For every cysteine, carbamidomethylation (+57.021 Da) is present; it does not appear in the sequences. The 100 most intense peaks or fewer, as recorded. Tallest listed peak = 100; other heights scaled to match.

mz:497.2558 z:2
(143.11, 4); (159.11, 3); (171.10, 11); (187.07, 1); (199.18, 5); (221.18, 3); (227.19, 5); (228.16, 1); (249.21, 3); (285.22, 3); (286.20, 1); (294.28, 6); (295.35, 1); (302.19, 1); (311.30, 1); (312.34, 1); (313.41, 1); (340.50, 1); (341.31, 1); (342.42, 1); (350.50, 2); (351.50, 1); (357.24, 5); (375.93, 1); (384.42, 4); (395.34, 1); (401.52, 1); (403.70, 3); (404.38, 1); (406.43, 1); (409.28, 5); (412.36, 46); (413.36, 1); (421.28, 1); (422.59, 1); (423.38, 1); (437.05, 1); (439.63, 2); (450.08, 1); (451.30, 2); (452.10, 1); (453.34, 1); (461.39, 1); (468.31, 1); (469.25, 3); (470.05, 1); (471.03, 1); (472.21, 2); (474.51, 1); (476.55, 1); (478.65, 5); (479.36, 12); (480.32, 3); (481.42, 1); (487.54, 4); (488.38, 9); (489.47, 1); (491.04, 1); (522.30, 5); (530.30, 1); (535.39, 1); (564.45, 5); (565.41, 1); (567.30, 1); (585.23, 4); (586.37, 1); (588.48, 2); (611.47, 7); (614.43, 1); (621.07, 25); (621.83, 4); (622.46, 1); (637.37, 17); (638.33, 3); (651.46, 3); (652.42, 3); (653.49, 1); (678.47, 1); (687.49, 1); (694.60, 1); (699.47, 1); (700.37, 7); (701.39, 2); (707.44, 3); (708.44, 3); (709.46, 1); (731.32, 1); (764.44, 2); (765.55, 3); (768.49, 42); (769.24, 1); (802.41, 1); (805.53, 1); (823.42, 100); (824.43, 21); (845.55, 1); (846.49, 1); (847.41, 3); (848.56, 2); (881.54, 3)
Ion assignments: 823.42 y6, 412.36 y6++, 824.43 y6 M+1, 637.37 y5, 171.10 b2, 488.38 parent-H2O++, 700.37 b6, 294.28 y2, 357.24 b3, 409.28 y3, 522.30 y4, 585.23 b5, 143.11 a2, 638.33 y5 M+1, 847.41 b7, 159.11 imm(W), 472.21 b4, 701.39 b6 M+1, 848.56 b7 M+1, 586.37 b5 M+1
Peptide candidates:
#1 GIWDLDFK	confident
Modifications: none
Molecular formula: C48H68N10O13
Calculated monoisotopic mass: 992.4967 Da
Precursor mass error: +0.3 ppm
From protein: Uncharacterized protein (A0A8W8IVQ2)
Location: 211-218
Residues whose order the peaks leave open: G1-I2

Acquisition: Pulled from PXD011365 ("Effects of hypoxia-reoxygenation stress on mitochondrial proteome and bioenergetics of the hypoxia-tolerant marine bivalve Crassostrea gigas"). The biological source of the sample is Magallana gigas. Recorded for this sample: material: gill mitochondria; extract: phosphoprotein-enriched mitochondrial proteins. Protease used: trypsin. The data were collected using CID fragmentation. Low-resolution MS/MS; allow 0.5 m/z on fragment masses.